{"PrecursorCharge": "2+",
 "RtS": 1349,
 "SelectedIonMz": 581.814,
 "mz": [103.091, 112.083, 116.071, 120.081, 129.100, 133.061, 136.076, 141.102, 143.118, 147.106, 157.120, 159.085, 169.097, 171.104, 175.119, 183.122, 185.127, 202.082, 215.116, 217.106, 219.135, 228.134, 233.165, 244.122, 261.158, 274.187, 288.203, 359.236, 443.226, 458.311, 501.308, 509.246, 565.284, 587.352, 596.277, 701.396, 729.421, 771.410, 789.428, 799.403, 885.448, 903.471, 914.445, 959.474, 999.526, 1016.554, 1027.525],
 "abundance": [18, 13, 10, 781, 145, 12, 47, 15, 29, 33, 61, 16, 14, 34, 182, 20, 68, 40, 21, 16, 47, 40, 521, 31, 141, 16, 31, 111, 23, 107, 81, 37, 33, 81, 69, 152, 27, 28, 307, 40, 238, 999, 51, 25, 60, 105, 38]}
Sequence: FLNSNEVAIR (confidence 0.99)
Mods: none | Molecular formula: C51H83N15O16 | Monoisotopic mass: 1161.6142 Da | Share of listed intensity explained: 50% | Bonds covered: 7 of 9 | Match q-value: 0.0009 | Neutral mass: 1161.613 Da
Peak assignments:
120.081	immonium F
175.119	y1
185.127	int AI
202.082	int NS
228.134	int LN
233.165	a2
261.158	b2
288.203	y2
359.236	y3
443.226	y8-NH3++
458.311	y4
587.352	y5
701.396	y6
885.448	y8-NH3

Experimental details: The proteins underwent trypsin digestion.